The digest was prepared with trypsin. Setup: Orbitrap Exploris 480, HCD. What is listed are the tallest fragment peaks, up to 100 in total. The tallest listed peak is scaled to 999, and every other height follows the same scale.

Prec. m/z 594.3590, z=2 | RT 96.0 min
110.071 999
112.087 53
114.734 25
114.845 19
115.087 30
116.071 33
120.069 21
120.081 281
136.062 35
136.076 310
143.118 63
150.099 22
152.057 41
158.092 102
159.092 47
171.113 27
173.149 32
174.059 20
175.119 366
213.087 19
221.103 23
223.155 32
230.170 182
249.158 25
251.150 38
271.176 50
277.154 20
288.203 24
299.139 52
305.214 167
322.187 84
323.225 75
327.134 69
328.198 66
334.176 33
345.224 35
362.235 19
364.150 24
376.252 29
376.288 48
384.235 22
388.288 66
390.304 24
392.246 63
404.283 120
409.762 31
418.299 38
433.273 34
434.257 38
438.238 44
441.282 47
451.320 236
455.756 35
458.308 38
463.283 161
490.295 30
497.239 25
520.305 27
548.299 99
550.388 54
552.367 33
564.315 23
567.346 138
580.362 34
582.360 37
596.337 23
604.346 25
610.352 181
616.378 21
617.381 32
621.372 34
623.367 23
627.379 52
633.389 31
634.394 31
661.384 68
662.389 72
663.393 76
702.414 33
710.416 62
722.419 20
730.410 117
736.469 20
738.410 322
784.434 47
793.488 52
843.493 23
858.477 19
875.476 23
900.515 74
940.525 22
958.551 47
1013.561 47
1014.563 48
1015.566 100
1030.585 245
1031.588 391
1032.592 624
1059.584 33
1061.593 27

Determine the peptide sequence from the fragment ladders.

A neutral mass of 1186.703 Da follows from the precursor at m/z 594.3590 with charge 2+.

The y-ion series, read from the C-terminus, with a start of 19.018 (water plus a proton):
y1 175.119: +156.101 = R
y2 288.203: +113.084 = L/I
y3 345.224: +57.021 = G
y4 458.308: +113.084 = L/I
y5 621.372: +163.064 = Y
y6 784.434: +163.062 = Y
What is left from the last y ion to MH+: 403.28 = V with the terminal +304.21

From the N-terminus, the b series, with one proton (1.007) as its origin:
b1 404.283: +403.276 = V with the terminal +304.21
b2 567.346: +163.063 = Y
b3 730.410: +163.064 = Y
b4 843.493: +113.083 = L/I
b5 900.515: +57.022 = G
Interval from the last b ion to the full peptide (MH+ less H2O): 269.19 = a gap that fits L/I + R (order open)

The matching sequence is [+304.2071]-VYYLGIR, which has a calculated mass of 1186.703 Da. Note that the steps do not separate L from I.

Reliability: 99%
Assignments: 112.087 Imm-R-NH3, 136.076 Imm-Y, 158.092 y1-NH3, 175.119 y1, 271.176 y2-NH3, 288.203 y2, 305.214 whole tag, 328.198 y3-NH3, 334.176 internal YLG, 345.224 y3, 376.288 a1, 404.283 b1, 441.282 y4-NH3, 458.308 y4, 497.239 internal YYLG, 567.346 b2, 604.346 y5-NH3, 621.372 y5, 702.414 a3, 730.410 b3, 784.434 y6, 843.493 b4, 900.515 b5